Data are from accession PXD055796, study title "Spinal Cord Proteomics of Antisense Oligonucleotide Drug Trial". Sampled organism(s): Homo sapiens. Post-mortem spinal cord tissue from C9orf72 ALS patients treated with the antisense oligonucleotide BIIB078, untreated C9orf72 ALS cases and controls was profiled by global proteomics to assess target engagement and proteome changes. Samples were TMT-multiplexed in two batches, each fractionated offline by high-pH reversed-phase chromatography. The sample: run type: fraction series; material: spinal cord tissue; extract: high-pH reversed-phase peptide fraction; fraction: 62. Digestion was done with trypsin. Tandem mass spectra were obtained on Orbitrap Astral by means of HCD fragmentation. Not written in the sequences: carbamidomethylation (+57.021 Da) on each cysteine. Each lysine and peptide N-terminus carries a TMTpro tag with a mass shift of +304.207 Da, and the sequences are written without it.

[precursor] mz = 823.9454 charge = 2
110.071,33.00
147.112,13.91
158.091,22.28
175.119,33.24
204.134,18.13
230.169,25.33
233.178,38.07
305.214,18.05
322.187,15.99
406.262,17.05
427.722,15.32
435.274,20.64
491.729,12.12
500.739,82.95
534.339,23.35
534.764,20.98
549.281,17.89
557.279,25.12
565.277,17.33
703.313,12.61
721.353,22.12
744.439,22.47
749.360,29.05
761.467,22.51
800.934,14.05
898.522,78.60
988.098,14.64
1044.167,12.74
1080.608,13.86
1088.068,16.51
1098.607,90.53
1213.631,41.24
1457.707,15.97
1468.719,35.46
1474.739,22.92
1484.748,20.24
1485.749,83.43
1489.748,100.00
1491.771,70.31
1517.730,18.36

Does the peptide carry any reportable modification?
Modifications to report: none.

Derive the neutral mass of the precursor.
1645.876 Da, i.e. (m/z − 1.00728) × 2.

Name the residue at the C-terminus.
Arginine [R].

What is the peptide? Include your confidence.
EDAEHNLVLFR, 0.99

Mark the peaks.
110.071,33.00 Imm-H
147.112,13.91 unknown
158.091,22.28 y1-NH3
175.119,33.24 y1
204.134,18.13 unknown
230.169,25.33 unknown
233.178,38.07 unknown
305.214,18.05 tag ion
322.187,15.99 y2
406.262,17.05 a1
427.722,15.32 unknown
435.274,20.64 y3
491.729,12.12 b6-H2O^2
500.739,82.95 b6^2
534.339,23.35 y4
534.764,20.98 unknown
549.281,17.89 b2
557.279,25.12 b7^2
565.277,17.33 unknown
703.313,12.61 unknown
721.353,22.12 unknown
744.439,22.47 y6-NH3
749.360,29.05 b4
761.467,22.51 y6
800.934,14.05 unknown
898.522,78.60 y7
988.098,14.64 unknown
1044.167,12.74 unknown
1080.608,13.86 unknown
1088.068,16.51 unknown
1098.607,90.53 y9
1213.631,41.24 y10
1457.707,15.97 unknown
1468.719,35.46 unknown
1474.739,22.92 unknown
1484.748,20.24 unknown
1485.749,83.43 unknown
1489.748,100.00 unknown
1491.771,70.31 unknown
1517.730,18.36 unknown

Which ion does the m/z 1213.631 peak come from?
Identity of m/z 1213.631: y10 - the last 10 residues (DAEHNLVLFR), charge 1+.

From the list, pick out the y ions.
y1, y2, y3, y4, y6, y7, y9 and y10.

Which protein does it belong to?
Peripherin (PRPH, P41219), residues 191 to 201.